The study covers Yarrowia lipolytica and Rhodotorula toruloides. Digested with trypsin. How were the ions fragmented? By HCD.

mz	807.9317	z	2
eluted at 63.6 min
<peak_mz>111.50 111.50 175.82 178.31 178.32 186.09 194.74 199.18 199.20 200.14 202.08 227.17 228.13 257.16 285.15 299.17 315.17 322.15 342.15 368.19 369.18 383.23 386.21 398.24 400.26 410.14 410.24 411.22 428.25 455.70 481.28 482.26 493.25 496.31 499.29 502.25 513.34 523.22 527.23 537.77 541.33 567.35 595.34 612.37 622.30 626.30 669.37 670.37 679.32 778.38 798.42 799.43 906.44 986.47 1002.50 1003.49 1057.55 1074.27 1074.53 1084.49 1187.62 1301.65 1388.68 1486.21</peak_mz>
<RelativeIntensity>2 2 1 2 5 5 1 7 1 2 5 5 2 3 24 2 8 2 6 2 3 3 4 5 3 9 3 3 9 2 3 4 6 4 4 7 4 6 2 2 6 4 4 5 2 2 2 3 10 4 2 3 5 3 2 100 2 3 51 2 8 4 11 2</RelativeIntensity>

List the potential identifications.
LLSNIAPQVGEGFNR, 99%

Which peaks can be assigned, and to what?
- y9, 1003.49
- y10, 1074.53
- internal QVG, 285.15
- y13, 1388.68
- y6, 679.32
- b4, 428.25
- internal LSN, 315.17
- y11, 1187.62
- a2, 199.18
- y9++, 502.25
- b5, 541.33
- y4, 493.25
- b2, 227.17
- internal SN, 202.08
- b6, 612.37
- y8, 906.44
- internal SNIA, 386.21
- b6-NH3, 595.34
- y7, 778.38
- a5, 513.34
- y12, 1301.65
- b4-NH3, 411.22
- y9-NH3, 986.47
- b4-H2O, 410.24
- prec-NH3++, 799.43
- a4, 400.26
- internal NIA, 299.17
- y10++, 537.77
- y5, 622.30
- internal NI, 228.13
- internal NI-CO, 200.14

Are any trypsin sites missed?
No.